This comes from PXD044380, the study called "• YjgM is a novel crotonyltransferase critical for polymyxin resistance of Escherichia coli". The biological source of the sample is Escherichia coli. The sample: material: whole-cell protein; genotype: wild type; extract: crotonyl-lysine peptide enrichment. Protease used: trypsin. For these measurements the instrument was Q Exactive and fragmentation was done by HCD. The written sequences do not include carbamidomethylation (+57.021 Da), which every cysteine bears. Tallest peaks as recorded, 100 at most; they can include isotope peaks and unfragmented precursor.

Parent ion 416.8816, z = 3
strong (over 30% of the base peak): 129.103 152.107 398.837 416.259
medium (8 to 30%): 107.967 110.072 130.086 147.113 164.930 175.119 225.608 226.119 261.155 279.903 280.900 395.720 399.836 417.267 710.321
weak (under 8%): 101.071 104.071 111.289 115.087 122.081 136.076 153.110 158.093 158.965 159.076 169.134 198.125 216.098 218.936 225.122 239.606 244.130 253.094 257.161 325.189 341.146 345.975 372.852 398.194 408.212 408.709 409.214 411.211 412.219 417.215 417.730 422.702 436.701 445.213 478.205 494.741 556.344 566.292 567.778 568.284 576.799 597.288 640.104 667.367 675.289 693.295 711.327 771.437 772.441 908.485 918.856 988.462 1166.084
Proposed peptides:
* PQDHSQK[Crotonyl]VNK (prob. 90%)
Theoretical neutral mass: 1247.6258 Da
Precursor error: -2.3 ppm
Intensity explained: 28%
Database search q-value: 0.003
Observed mass: 1247.623 Da
Order taken from the database: P1-Q2, S5-Q6
Peak identities:
101.071 imm(Q)
110.072 imm(H)
129.103 y1-18
130.086 y1-17
147.113 y1
198.125 a2
226.119 b2
239.606 b4(2+)
244.130 y2-17
261.155 y2
341.146 b3
411.211 precursor-17(3+)
412.219 int(SQK[Crotonyl])
436.701 b7-17(2+)
445.213 b7(2+)
478.205 b4
556.344 y4
567.778 y9-17(2+)
568.284 y9-17(2+) isotope
675.289 b6-18
693.295 b6
771.437 y6
772.441 y6 isotope